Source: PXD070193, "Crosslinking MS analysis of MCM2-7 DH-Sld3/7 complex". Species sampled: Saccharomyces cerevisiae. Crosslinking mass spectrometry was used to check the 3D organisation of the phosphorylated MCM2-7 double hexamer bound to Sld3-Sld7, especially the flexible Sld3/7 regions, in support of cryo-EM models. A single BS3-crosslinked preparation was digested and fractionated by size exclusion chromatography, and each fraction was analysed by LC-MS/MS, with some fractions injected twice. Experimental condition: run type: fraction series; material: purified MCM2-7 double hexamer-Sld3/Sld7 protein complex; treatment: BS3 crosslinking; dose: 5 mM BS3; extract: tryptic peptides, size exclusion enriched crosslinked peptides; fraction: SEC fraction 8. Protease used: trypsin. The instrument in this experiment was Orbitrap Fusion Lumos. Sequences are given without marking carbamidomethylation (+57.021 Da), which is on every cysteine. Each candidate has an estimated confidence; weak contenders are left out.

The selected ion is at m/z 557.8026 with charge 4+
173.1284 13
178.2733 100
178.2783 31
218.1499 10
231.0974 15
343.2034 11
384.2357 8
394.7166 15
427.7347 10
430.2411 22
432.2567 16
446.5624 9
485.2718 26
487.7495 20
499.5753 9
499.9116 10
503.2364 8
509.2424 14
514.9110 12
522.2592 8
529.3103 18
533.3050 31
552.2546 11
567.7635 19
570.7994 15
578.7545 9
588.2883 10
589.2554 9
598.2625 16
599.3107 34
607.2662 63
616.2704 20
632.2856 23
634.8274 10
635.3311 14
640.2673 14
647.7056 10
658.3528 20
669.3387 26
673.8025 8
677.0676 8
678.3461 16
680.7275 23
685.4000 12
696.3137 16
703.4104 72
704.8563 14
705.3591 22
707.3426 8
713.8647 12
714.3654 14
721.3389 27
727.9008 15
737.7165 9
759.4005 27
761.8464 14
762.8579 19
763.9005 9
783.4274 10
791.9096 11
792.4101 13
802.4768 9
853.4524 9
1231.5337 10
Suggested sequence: TAHRAVFATGQGASAVGLTASVR
Estimated confidence: almost certain, 99%
Monoisotopic mass: 2227.1822 Da
Precursor error: -0.4 ppm
Explained intensity: 32%
Cleavages seen: 11 of 22
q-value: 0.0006
From protein: DNA replication licensing factor MCM2 (MCM2, P29469)
Protein positions: 559-581
Species: Saccharomyces cerevisiae
Neutral mass: 2227.181 Da
Fragment assignments:
ion	m/z
y7+	703.41
b12++	599.31
y5+	533.31
b14-H2O++	669.34
b15-H2O++ M+1	705.36
b14++	678.35
y4+	432.26
b11++	570.80
b15-H2O++	704.86
b15++ M+1	714.37
b13++ M+1	635.33
b17++ M+1	792.41
b15++	713.86
y7-H2O+	685.40
b17++	791.91
b13++	634.83
b7+	783.43
b8++	427.73
y8+	802.48